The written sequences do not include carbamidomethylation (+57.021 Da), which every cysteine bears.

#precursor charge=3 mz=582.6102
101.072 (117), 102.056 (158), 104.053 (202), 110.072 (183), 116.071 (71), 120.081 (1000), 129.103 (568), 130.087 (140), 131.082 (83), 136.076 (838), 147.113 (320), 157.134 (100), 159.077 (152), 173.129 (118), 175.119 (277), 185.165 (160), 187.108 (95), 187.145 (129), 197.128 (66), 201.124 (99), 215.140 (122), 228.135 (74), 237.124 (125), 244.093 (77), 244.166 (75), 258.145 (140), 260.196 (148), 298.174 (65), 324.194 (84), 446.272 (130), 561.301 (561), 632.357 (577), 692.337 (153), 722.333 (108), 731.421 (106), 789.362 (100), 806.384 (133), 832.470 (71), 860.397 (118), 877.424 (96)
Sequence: ITTYNEFANMGTQQK
Probability: 0.99
Mods: none; Molecular formula: C75H116N20O26S; Calculated mass: 1744.8090 Da; Error: -0.2 ppm; From protein: Paraflagellar rod component, putative (Tb11.01.5100, Q382I7); Residues: 361-375; Species: Trypanosoma brucei; Neutral mass: 1744.809 Da; Residues the ladder does not order: I1-T2, T3-E6, G11-Q14
Ion assignments: 101.07 imm. Q, 102.06 imm. E, 104.05 imm. M, 120.08 imm. F, 129.10 y1-H2O, 130.09 y1-NH3, 131.08 GT-CO internal, 136.08 imm. Y, 147.11 y1, 159.08 GT internal, 187.15 a2, 197.13 b2-H2O, 215.14 b2, 244.09 NE internal, 258.15 y2-NH3, 298.17 b3-H2O, 561.30 y5, 692.34 y6, 722.33 b6, 789.36 y7-NH3, 806.38 y7, 860.40 y8-NH3, 877.42 y8

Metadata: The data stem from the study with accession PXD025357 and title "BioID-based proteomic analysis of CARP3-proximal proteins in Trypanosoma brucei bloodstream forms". This sample is of Trypanosoma brucei origin. Experimental condition: material: cells; time: bloodstream form. Enzyme used for proteolysis: trypsin. MS used: Q Exactive. Multiply charged fragments may be listed at their singly charged m/z, since the data were charge-deconvoluted.